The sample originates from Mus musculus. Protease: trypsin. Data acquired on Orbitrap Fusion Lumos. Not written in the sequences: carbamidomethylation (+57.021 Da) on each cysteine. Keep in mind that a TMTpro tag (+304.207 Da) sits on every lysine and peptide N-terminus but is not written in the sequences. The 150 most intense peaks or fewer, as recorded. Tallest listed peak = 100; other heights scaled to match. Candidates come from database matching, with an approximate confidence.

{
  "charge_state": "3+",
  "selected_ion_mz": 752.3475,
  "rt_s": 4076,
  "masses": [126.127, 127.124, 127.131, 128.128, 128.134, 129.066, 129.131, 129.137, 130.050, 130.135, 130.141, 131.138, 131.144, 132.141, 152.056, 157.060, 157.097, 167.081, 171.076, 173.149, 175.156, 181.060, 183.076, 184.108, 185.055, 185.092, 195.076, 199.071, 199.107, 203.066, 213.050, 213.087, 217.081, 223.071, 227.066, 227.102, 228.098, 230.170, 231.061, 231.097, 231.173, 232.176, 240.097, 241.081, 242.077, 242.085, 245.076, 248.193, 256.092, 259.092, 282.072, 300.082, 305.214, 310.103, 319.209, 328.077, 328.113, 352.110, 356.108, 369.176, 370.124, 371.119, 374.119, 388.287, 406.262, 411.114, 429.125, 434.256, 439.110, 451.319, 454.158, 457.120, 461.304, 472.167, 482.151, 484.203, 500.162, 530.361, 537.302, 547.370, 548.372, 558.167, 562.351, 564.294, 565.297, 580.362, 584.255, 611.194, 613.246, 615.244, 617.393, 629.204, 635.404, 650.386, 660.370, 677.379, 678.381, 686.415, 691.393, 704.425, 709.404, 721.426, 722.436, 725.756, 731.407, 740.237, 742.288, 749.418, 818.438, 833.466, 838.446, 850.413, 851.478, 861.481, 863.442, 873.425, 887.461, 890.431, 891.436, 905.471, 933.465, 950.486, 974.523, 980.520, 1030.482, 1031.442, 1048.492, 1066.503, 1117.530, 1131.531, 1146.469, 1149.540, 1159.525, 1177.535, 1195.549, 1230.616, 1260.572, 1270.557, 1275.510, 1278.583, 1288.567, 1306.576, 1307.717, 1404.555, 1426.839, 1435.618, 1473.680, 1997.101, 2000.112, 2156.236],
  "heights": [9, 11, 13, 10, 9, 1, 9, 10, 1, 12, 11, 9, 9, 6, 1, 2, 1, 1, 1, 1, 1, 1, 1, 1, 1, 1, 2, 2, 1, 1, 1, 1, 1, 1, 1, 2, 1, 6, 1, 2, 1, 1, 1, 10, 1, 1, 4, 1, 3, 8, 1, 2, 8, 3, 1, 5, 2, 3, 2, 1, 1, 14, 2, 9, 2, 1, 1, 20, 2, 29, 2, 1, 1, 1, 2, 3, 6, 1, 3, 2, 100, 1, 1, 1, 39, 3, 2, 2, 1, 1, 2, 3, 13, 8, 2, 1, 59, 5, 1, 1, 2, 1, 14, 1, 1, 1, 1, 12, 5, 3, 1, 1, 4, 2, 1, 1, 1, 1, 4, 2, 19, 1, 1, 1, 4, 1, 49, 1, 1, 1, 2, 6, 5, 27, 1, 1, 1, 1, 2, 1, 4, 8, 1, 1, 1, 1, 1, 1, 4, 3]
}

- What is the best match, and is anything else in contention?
  EMLAS[Phospho]DDEEESSPK, probability 99%

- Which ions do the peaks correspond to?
  548.372 (y2) | 678.381 (b3) | 1048.492 (b7-H3PO4) | 565.297 (b2) | 451.319 (y1) | 1177.535 (b8-H3PO4) | 434.256 (b1) | 933.465 (b6-H3PO4) | 722.436 (y4) | 635.404 (y3) | 127.131 (tag reporter) | 749.418 (b4) | 130.135 (tag reporter) | 130.141 (tag reporter) | 127.124 (tag reporter) | 129.137 (tag reporter) | 241.081 (internal EE-H2O) | 128.128 (tag reporter) | 131.144 (tag reporter) | 126.127 (tag reporter) | 129.131 (tag reporter) | 128.134 (tag reporter) | 131.138 (tag reporter) | 259.092 (internal EE) | 1306.576 (b9-H3PO4) | 305.214 (tag ion) | 650.386 (a3) | 132.141 (tag reporter) | 818.438 (b5-H3PO4) | 245.076 (internal DE) | 851.478 (y5) | 537.302 (a2) | 833.466 (y5-H2O) | 1146.469 (b7) | 199.071 (internal ES-H2O) | 231.097 (internal EE-CO) | 374.119 (internal DEE) | 406.262 (a1) | 660.370 (b3-H2O) | 617.393 (y3-H2O) | 1275.510 (b8) | 356.108 (internal DEE-H2O) | 217.081 (internal ES) | 704.425 (y4-H2O) | 1435.618 (b10-H3PO4) | 980.520 (y6) | 530.361 (y2-H2O) | 157.097 (internal SP-CO) | 721.426 (a4) | 227.066 (internal DE-H2O) | 731.407 (b4-H2O) | 242.085 (internal EE-H2O M+1) | 167.081 (internal SP-H2O) | 1031.442 (b6) | 1404.555 (b9) | 231.061 (internal DD) | 203.066 (internal DD-CO) | 185.092 (internal SP)

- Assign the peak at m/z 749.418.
  m/z 749.418, ion b4, the first 4 residues (EMLA), charge 1+.

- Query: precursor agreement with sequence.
  -0.1 ppm, based on a calculated m/z of 752.3476.

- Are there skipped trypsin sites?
  None.